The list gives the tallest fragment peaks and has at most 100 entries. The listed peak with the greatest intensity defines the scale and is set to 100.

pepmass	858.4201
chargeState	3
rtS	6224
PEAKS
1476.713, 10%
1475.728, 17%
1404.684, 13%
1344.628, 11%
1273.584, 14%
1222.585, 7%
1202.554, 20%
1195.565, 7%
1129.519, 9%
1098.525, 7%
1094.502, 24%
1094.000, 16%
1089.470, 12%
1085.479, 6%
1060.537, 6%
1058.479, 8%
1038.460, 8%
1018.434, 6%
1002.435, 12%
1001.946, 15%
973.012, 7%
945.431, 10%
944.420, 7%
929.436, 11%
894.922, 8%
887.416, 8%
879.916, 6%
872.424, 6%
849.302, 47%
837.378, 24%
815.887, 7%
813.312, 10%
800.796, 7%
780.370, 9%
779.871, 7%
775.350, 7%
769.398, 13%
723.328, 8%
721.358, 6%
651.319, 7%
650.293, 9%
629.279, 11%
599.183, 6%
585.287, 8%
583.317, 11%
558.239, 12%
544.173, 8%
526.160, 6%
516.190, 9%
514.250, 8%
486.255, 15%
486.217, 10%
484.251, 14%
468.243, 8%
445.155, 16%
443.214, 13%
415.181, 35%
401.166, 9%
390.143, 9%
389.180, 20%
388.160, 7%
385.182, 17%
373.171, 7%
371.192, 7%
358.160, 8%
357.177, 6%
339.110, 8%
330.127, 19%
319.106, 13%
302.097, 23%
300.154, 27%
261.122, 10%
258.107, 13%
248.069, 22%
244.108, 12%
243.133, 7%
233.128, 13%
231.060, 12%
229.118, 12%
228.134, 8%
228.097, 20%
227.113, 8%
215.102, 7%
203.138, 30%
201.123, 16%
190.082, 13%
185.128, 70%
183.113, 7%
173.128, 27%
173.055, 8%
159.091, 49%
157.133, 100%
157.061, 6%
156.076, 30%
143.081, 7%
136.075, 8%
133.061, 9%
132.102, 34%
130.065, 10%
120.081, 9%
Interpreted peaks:
mz,ion
132.10,y(1) +L
203.14,y(2) +A
1404.68,y(14)
1475.73,y(15) +A
185.13,b(2) +LA
300.15,b(3) +D
415.18,b(4) +D
514.25,b(5) +V
629.28,b(6) +D
1098.53,b(10)
1094.00,b(21)++
1085.48,b(21)-NH3++
157.13,a(2)
486.26,a(5)
228.13,internal VGA
302.10,internal ADD
330.13,internal DDV
357.18,internal EQV
358.16,internal DLE
371.19,internal LEQ
401.17,internal ADDV
443.21,internal DVDL
445.16,internal DDVD
486.22,internal DLEQ
1094.50,b(21)++ iso1
Sequence: LADDVDLEQVANETHGHVGADLAAL, probability 0.90
Mods: none | Elemental formula: C109H173N31O41 | Matched intensity: 38% | Backbone bonds with an ion: 10 of 24 | Neutral mass: 2572.238 Da | Order not shown by the fragments: L1-A2, L7-V10, N12-D21, L22-A23

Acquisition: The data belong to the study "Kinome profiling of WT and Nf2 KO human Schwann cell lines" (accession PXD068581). The sample was sourced from Homo sapiens. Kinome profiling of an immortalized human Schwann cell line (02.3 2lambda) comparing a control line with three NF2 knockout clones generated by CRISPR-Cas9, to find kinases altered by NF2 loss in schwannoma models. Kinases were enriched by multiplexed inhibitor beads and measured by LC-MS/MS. Sample conditions: strain: hTERT ipn02.3 2lambda Schwann cell line; material: cultured Schwann cells; genotype: NF2 knockout; clone: NF2 knockout clone 3; medium: DMEM with 10% fetal bovine serum; extract: multiplexed kinase inhibitor bead (MIB) enrichment. Digested with trypsin. The spectra come from Q Exactive HF, and fragmentation was by HCD.